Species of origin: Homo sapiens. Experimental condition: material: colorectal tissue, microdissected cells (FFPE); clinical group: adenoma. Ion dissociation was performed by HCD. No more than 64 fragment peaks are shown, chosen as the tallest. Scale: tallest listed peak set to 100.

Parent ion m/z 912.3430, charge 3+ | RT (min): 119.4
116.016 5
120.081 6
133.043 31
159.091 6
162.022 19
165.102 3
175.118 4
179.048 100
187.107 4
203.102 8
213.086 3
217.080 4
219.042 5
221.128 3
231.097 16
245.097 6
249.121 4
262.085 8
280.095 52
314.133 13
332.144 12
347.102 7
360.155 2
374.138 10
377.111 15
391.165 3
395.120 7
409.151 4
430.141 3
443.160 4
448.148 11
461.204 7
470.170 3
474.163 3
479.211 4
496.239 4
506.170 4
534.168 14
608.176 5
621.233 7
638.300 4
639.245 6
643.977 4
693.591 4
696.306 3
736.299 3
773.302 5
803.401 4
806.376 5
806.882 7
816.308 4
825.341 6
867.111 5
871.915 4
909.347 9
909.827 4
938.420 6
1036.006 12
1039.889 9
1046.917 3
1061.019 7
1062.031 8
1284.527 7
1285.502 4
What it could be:
1) TETFC[+57.0215]PM[+15.9949]EC[+57.0215]PPNSHYELC[+57.0215]ADTC[+57.0215] (strong, 90%)
Mods: carbamidomethylation on C5, oxidation on M7, carbamidomethylation on C9, carbamidomethylation on C18 and carbamidomethylation on C22 | Intensity explained: 69% | Bonds covered: 8 of 21 | Protein: IgGFc-binding protein (FCGBP, Q9Y6R7) | Protein positions: 1524-1545 | Observed mass: 2734.007 Da | Order not fixed by the main ion series: T1-E2, M7-A19
Peak annotations: 179.048 is y(1) | 280.095 is y(2) | 395.120 is y(3) | 231.097 is b(2) | 332.144 is b(3) | 479.211 is b(4) | 639.245 is b(5) | 736.299 is b(6) | 262.085 is y(2)-H2O | 377.111 is y(3)-H2O | 448.148 is y(4)-H2O | 608.176 is y(5)-H2O | 773.302 is y(13)-H2O^2 | 1039.889 is y(17)-H2O^2 | 213.086 is b(2)-H2O | 314.133 is b(3)-H2O | 461.204 is b(4)-H2O | 621.233 is b(5)-H2O | 1046.917 is b(17)-NH3^2 | 203.102 is a(2) | 217.080 is internal DT | 221.128 is internal TF-CO | 245.097 is internal PM[+15.9949] | 249.121 is internal TF | 347.102 is internal C[+57.0215]AD | 374.138 is internal PM[+15.9949]E | 409.151 is internal TFC[+57.0215] | 534.168 is internal C[+57.0215]PM[+15.9949]E | 696.306 is internal PPNSHY | 120.081 is immonium F | 133.043 is immonium C(cam)